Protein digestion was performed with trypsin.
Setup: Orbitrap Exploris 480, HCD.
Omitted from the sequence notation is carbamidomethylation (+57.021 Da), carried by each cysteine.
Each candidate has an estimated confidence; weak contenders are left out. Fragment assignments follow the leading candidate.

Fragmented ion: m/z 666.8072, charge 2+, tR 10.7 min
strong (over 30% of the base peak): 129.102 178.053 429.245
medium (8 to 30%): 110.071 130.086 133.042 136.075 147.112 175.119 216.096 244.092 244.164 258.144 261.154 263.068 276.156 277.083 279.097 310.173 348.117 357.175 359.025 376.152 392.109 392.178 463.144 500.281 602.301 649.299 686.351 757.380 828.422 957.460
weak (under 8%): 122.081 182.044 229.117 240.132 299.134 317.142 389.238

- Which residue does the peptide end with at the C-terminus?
  Lysine (K)

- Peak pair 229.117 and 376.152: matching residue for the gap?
  They sit 147.035 apart, and that matches methionine (M) with oxidation (residue mass 147.035).

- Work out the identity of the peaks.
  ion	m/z
y1 +K	147.11
y2 +N	261.15
y4 +PA	429.25
y5 +A	500.28
y7 +GE	686.35
y8 +A	757.38
y9 +A	828.42
y10 +E	957.46
b2 +ID	229.12
b3 +M[Oxidation]	376.15
y1-18	129.10
y1-17	130.09
APA internal	240.13
DM[Oxidation]E internal	392.11
DM[Oxidation]EA internal	463.14

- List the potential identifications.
  IDM[Oxidation]EAAGEAPANK (confidence 99%)